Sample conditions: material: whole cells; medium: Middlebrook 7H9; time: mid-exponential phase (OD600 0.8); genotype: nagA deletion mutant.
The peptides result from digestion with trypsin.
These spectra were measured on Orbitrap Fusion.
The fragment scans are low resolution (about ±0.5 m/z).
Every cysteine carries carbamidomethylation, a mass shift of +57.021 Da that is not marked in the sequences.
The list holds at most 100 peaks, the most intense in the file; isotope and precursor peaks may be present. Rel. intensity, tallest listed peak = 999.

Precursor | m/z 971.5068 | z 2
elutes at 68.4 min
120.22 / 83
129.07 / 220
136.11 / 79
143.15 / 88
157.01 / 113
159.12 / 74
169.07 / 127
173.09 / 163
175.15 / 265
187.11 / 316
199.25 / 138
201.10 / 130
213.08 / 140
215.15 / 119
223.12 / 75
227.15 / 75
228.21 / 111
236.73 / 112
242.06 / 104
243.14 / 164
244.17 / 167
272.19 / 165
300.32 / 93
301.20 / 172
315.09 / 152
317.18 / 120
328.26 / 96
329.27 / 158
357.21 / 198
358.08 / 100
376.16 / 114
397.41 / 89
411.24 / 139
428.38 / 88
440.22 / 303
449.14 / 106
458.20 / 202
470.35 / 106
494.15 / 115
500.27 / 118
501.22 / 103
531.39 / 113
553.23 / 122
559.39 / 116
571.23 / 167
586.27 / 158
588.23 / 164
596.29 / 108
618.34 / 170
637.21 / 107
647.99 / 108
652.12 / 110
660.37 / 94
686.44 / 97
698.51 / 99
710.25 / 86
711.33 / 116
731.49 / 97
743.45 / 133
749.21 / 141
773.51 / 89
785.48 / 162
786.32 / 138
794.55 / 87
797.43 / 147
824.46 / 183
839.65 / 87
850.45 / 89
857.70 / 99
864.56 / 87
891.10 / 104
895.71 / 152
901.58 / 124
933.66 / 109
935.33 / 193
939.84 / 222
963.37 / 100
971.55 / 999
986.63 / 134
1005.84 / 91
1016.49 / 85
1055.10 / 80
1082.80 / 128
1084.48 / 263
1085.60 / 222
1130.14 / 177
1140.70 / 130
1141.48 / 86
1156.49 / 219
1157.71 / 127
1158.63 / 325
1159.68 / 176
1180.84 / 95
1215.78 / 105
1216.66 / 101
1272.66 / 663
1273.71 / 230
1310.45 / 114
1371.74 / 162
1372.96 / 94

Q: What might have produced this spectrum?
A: TLGADLVGMSTVHETIAAR
Reliability: firm

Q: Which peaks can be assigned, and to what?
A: y12 (1272.66); a2 (187.11); b5-H2O (440.22); y1 (175.15); y10 (1084.48); y12 isotope (1273.71); y10 isotope (1085.60); b5 (458.20); a3 (244.17); b6 (571.23); b3 (272.19); y13 (1371.74); y7 (797.43); b6-H2O (553.23); y3 (317.18); b2 (215.15); y5 (531.39); y13++ (686.44); y6 (660.37); y17++ (864.56)

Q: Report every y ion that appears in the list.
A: y1, y3, y5, y6, y7, y10, y12, y13 and y17.